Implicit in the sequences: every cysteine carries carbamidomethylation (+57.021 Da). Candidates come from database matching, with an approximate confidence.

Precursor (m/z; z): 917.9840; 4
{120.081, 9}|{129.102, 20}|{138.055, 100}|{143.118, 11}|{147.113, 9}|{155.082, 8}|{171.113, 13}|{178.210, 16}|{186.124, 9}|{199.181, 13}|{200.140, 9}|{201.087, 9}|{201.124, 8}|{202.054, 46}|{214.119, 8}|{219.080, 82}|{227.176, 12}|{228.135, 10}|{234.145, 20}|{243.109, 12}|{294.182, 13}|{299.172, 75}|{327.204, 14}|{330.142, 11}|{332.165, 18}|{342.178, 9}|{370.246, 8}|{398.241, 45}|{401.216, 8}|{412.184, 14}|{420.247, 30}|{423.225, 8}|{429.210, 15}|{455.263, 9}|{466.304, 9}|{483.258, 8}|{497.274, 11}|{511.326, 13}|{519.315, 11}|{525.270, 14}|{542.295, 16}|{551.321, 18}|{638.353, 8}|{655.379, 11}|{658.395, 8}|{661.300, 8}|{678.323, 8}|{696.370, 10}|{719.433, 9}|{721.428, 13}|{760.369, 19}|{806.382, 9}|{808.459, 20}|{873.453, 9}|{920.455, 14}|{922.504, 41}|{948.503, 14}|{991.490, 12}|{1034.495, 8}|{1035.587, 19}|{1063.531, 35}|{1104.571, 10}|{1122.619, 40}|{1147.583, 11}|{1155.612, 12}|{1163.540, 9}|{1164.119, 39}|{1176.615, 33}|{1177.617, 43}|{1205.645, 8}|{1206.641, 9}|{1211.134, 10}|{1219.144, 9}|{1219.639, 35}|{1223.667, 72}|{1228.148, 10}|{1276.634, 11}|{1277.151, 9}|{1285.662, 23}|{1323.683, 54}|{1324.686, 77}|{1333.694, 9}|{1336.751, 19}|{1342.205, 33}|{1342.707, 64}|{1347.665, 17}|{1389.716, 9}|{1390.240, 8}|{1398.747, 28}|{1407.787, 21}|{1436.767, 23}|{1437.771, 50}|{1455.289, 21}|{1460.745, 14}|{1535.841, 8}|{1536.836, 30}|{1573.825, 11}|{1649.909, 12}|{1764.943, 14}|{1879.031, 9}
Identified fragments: b2 219.08, b13-H2O 1324.69, y11 1223.67, b13 1342.71, int ANVL 398.24, y8 922.50, y10 1122.62, y21^2 1164.12, y22-NH3^2 1219.64, y24^2 1342.21, y14 1536.84, y25^2 1398.75, y23^2 1285.66, y26^2 1455.29, y13 1407.79, y1-H2O 129.10, y7 808.46, y12 1336.75, b8 760.37, y9 1035.59, b3 332.17, y4 551.32, int NVL 327.20, y16 1764.94, y2 294.18, y6 721.43, int LI-CO 199.18, int GL 171.11, int LI 227.18, int GAN 243.11, y21-NH3^2 1155.61, y15 1649.91, int SGAN 330.14, int GL-CO 143.12, y22^2 1228.15, int LN 228.14, b8-CH4SO 696.37, y23-NH3^2 1277.15, b9 873.45, y11-NH3 1206.64, int NV-CO 186.12, y22-H2O^2 1219.14, y24-NH3^2 1333.69, int GANV 342.18, int LN-CO 200.14, y1 147.11, int EA 201.09, immonium F 120.08, y25-NH3^2 1390.24, b2-CH4SO 155.08, int LS 201.12, y3 423.23, b7 661.30, int PTNHLD 678.32, b6-CH4SO 483.26, int NV 214.12
Best candidate: AM[Oxidation]LSGANVLILDQPTNHLDLEAITSLNSGLKEFK
Confidence: confident, 99%
Close rivals: none in contention
Molecular formula: C161H266N42O53S
Calculated mass: 3667.9131 Da
Error: -1.7 ppm
Intensity explained: 56%
Neutral mass: 3667.907 Da

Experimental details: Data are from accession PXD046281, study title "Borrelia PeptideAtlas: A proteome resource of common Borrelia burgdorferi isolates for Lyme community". The sample under study is from Borreliella burgdorferi. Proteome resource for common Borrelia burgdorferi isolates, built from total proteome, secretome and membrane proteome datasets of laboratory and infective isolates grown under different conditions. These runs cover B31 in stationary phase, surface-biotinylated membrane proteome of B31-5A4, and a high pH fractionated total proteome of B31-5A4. Sample conditions: run type: fraction series; strain: B31-5A4; extract: total proteome, high pH reversed-phase fractionation; fraction: fraction 10.